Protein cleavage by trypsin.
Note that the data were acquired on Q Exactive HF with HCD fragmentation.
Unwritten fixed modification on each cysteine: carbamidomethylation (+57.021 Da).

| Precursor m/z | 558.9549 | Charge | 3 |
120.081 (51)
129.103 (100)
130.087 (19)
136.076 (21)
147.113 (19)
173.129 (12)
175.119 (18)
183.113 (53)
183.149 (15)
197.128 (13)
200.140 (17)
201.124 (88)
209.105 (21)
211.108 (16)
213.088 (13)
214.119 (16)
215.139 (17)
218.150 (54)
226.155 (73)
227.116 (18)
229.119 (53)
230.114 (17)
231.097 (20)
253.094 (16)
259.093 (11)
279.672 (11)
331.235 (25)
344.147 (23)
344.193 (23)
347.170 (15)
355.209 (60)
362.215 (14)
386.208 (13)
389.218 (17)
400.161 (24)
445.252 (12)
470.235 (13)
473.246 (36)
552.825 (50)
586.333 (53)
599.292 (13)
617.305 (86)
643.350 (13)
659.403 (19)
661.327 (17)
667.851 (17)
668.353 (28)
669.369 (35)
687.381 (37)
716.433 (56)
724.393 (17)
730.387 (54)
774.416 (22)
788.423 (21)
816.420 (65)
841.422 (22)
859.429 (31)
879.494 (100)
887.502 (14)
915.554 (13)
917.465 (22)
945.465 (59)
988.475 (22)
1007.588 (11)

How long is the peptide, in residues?
The peptide is 14 residues long.

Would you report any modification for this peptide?
None.

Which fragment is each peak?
{"147.113": "y1", "218.150": "y2", "355.209": "y3", "470.235": "y4", "617.305": "y5", "730.387": "y6", "859.429": "y7", "988.475": "y8", "473.246": "b4", "586.333": "b5", "687.381": "b6", "344.193": "b6++", "816.420": "b7", "945.465": "b8", "129.103": "y1-H2O", "130.087": "y1-NH3", "200.140": "y2-H2O", "201.124": "y2-NH3", "599.292": "y5-H2O", "841.422": "y7-H2O", "227.116": "b2-NH3", "669.369": "b6-H2O", "445.252": "a4", "788.423": "a7", "917.465": "a8", "197.128": "LT-H2O internal", "209.105": "HA internal", "213.088": "TE-H2O internal", "215.139": "LT internal", "230.114": "TQ internal", "231.097": "TE internal", "253.094": "DH internal", "259.093": "EE internal", "400.161": "FDH internal", "120.081": "immonium F"}

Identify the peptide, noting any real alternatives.
SRTQLTEEIFDHAK
Confidence: confident, 99%